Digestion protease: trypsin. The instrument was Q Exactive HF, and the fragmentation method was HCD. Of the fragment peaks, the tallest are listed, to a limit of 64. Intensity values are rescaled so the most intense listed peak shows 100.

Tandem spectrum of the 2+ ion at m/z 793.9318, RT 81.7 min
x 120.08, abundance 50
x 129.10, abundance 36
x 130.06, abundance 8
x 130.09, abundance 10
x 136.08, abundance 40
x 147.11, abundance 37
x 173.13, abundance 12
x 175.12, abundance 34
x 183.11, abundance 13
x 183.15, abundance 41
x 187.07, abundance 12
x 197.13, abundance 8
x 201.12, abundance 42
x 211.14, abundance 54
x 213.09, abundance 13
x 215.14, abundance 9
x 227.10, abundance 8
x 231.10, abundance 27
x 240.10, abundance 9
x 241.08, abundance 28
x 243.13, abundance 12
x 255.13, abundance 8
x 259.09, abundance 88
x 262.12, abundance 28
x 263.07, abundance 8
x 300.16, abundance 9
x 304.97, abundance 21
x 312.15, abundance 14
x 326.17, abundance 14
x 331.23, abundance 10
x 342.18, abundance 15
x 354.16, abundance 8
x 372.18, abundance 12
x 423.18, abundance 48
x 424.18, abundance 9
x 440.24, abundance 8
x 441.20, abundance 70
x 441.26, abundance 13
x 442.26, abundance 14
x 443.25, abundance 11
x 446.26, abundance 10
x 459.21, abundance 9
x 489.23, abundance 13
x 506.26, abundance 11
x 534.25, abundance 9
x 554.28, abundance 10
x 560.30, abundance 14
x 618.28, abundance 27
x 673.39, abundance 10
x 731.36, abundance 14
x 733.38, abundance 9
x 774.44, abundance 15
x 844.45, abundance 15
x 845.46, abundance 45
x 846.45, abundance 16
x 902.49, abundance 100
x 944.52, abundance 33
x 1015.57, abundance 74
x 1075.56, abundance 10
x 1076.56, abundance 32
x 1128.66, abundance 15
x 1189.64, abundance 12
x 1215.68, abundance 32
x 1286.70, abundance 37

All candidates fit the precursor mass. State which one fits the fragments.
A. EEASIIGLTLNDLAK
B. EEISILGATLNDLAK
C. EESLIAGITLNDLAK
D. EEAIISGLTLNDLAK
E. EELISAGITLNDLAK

EEISILGATLNDLAK, candidate B. The matched b and y ions number 7 for A, 14 for B, 10 for C, 7 for D and 10 for E.

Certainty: 0.99
Peak labels: y1 (147.11); y3 (331.23); y4 (446.26); y5 (560.30); y6 (673.39); y7 (774.44); y8 (845.46); y9 (902.49); y10 (1015.57); y11 (1128.66); y12 (1215.68); b2 (259.09); b3 (372.18); b4 (459.21); y1-H2O (129.10); y1-NH3 (130.09); y2-NH3 (201.12); b2-H2O (241.08); b3-H2O (354.16); b4-H2O (441.20); b5-H2O (554.28); a2 (231.10); internal TL-H2O (197.13); internal TL (215.14); internal EI (243.13)
Further peaks fit a co-eluting peptide: ADIPLMVIIGEQER (2+), giving y1 (175.12); b2 (187.07); b3 (300.16); y5 (618.28); y6 (731.36); y7 (844.45)